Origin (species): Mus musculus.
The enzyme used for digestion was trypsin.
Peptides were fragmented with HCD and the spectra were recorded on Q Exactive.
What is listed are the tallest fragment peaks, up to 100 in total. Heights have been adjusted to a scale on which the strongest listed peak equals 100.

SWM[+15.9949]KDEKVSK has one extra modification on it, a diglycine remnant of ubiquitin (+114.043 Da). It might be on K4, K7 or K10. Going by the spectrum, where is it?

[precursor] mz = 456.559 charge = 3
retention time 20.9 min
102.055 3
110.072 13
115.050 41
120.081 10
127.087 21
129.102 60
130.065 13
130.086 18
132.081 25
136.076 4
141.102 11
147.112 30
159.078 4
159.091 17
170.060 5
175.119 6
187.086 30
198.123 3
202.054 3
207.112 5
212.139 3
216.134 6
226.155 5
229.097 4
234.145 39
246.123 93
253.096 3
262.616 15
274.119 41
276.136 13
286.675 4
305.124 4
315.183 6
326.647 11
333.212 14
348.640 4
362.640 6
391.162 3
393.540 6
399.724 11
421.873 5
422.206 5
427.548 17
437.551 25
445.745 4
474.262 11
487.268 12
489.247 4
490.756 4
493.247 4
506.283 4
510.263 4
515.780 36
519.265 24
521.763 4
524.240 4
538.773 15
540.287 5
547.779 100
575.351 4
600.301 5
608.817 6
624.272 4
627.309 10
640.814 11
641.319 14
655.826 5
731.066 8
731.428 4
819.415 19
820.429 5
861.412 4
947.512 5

SWM[+15.9949]KDEK[+114.0429]VSK, with K7 as the site. y4 at 575.351 and y6 at 819.415 can be explained by K7 but not by K4. There is a fit between y1 at 147.112, y2 at 234.145 and y3 at 333.212 and K7, and none between y1 at 147.112, y2 at 234.145 and y3 at 333.212 and K10.

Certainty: 0.99
Annotation: {"102.055": "imm. E", "129.102": "y1-H2O", "130.086": "y1-NH3", "147.112": "y1", "159.091": "imm. W", "216.134": "y2-H2O", "234.145": "y2", "246.123": "a2", "274.119": "b2", "276.136": "int M[+15.9949]K", "333.212": "y3", "391.162": "int M[+15.9949]KD", "427.548": "y9 3+", "474.262": "y7 2+", "515.780": "y8-CH4SO 2+", "538.773": "y8-H2O 2+", "547.779": "y8 2+", "575.351": "y4", "608.817": "y9-CH4SO 2+", "640.814": "y9 2+", "641.319": "y9 2+ iso1", "819.415": "y6", "947.512": "y7"}